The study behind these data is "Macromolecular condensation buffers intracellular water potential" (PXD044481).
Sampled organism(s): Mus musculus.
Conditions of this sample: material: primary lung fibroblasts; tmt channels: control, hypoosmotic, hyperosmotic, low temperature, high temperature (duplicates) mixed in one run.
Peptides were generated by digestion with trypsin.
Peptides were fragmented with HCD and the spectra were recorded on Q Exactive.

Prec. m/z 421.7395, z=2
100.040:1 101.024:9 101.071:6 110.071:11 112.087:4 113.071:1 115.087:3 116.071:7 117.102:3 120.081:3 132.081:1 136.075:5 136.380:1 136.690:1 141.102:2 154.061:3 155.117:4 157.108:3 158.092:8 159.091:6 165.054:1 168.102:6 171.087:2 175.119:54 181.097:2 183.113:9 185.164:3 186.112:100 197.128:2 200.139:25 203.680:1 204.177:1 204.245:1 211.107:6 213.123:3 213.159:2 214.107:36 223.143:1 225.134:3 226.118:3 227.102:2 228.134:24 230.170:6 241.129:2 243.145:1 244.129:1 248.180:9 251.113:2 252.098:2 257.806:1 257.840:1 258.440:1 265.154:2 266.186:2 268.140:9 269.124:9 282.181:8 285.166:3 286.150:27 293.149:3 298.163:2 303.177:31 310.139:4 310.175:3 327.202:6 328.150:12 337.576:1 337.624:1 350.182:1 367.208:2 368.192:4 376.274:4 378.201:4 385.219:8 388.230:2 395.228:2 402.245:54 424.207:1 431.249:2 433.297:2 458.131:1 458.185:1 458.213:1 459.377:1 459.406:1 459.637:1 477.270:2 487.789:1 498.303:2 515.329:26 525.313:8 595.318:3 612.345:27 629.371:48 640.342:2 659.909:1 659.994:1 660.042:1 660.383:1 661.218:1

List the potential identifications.
(+42.01)-VGELVGAR
ID confidence: 0.95

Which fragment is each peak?
175.119 = y1, 303.177 = y3, 402.245 = y4, 515.329 = y5, 328.150 = b3, 157.108 = y1-H2O, 158.092 = y1-NH3, 285.166 = y3-H2O, 286.150 = y3-NH3, 385.219 = y4-NH3, 498.303 = y5-NH3, 181.097 = b2-H2O, 310.139 = b3-H2O, 228.134 = int VGA, 112.087 = imm R-NH3

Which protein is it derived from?
Nucleolar protein 58 (Nop58, Q6DFW4), residues 290 to 297.